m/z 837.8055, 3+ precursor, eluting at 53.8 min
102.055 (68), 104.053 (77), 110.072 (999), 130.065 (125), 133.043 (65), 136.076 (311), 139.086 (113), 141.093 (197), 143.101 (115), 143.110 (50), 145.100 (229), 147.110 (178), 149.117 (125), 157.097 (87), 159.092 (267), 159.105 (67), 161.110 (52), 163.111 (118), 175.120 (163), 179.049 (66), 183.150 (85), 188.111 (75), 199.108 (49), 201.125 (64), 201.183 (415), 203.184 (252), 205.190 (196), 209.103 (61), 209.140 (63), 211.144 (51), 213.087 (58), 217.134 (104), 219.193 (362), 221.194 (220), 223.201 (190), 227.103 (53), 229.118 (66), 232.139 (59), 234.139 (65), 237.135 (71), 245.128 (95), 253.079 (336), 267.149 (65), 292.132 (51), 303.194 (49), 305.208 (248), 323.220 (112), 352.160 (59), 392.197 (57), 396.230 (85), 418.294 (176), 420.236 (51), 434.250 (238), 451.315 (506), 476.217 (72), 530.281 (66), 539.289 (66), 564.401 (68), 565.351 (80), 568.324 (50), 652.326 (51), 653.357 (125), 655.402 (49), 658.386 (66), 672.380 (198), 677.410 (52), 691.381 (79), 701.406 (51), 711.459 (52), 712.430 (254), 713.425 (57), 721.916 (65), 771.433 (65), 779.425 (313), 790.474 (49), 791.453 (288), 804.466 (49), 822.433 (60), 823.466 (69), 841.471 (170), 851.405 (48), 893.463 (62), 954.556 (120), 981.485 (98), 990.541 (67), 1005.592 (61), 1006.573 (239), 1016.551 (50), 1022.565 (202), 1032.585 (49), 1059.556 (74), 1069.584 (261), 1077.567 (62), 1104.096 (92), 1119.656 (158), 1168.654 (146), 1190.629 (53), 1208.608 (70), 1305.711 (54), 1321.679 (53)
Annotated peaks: -
Top hit: no reliable match

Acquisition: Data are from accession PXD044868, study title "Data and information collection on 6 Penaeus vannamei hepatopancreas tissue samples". The biological source of the sample is Penaeus vannamei. Sample conditions: material: hepatopancreas; treatment: white spot syndrome virus infection; time: 12 h post infection. The proteins underwent trypsin digestion. Instrument | Q Exactive HF.